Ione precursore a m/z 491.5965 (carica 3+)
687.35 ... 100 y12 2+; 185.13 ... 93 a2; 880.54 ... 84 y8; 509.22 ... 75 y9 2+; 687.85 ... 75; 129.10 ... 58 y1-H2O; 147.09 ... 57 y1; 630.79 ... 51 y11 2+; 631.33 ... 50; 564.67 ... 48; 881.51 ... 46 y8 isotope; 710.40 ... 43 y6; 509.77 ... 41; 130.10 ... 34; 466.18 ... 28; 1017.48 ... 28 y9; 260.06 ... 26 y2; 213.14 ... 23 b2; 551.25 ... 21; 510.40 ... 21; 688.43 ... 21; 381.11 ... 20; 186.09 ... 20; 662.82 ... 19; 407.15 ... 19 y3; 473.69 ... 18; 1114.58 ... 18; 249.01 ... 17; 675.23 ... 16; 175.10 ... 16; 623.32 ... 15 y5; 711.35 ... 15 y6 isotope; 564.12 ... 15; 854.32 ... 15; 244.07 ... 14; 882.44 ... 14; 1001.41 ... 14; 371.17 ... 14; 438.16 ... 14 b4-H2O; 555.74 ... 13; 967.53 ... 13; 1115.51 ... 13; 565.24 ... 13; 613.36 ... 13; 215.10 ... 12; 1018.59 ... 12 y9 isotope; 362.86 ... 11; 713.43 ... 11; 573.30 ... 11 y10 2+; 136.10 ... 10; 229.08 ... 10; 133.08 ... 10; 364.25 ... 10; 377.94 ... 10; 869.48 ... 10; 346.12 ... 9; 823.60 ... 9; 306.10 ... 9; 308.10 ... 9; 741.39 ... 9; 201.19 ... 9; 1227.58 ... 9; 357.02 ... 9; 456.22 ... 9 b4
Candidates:
- VLDQHGLSSEFLK, very strong, 99%
Precursor mass error: +0.4 ppm
Matched intensity: 49%
Bonds covered: 10 of 12
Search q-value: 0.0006

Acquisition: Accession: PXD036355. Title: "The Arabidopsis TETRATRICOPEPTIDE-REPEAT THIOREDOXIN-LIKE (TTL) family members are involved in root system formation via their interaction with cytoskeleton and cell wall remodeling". Sample origin: Arabidopsis thaliana. Experimental condition: material: seedlings (2-week-old); extract: anti-GFP immunoprecipitate. enzyme=trypsin. The mass spectrometer was Orbitrap Fusion. Fragment tolerance: 0.5 m/z.